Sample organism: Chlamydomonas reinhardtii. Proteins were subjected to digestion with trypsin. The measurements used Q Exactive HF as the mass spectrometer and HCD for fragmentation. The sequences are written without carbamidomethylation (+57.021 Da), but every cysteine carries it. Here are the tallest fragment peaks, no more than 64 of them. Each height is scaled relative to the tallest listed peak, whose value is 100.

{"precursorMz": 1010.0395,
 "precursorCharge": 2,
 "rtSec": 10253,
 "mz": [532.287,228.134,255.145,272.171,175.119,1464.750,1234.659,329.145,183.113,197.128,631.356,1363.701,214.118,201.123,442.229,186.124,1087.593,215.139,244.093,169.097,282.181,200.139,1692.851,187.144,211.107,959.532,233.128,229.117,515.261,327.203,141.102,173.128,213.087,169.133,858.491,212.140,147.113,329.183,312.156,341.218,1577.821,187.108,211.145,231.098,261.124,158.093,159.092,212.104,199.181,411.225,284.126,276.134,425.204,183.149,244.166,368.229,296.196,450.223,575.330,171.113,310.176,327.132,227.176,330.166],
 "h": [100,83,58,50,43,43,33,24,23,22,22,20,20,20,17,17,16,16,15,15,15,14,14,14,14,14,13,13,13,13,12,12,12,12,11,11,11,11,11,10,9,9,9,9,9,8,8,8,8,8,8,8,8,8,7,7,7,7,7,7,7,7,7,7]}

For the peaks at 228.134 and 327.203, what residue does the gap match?
The gap amounts to 99.069; the matching residue is valine (V) at residue mass 99.068.

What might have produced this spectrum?
LNVDITEFQTNLVPYPR (99%)

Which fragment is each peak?
532.287 = y4; 228.134 = b2; 255.145 = y2-NH3; 272.171 = y2; 175.119 = y1; 1464.750 = y12; 1234.659 = y10; 329.145 = internal NVD; 197.128 = internal VP; 631.356 = y5; 1363.701 = y11; 214.118 = internal NV; 201.123 = internal DI-CO; 442.229 = b4; 186.124 = internal NV-CO; 1087.593 = y9; 215.139 = internal IT; 200.139 = a2; 1692.851 = y14; 187.144 = internal IT-CO; 211.107 = b2-NH3; 959.532 = y8; 233.128 = internal PY-CO; 229.117 = internal DI; 515.261 = y4-NH3; 327.203 = b3; 213.087 = internal TE-H2O; 169.133 = internal VP-CO; 858.491 = y7; 329.183 = internal TNL; 312.156 = internal DIT-H2O; 1577.821 = y13; 231.098 = internal TE; 261.124 = internal PY; 158.093 = y1-NH3; 276.134 = internal FQ; 425.204 = b4-NH3; 310.176 = b3-NH3; 330.166 = internal DIT

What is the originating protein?
Tubulin alpha-2 chain (TUBA2, P09205), residues 248 to 264; number of other genes with the same peptide: 1.

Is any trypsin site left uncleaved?
Zero.

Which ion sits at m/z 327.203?
Peak at m/z 327.203, assigned b3: the first 3 residues (LNV), charge 1+.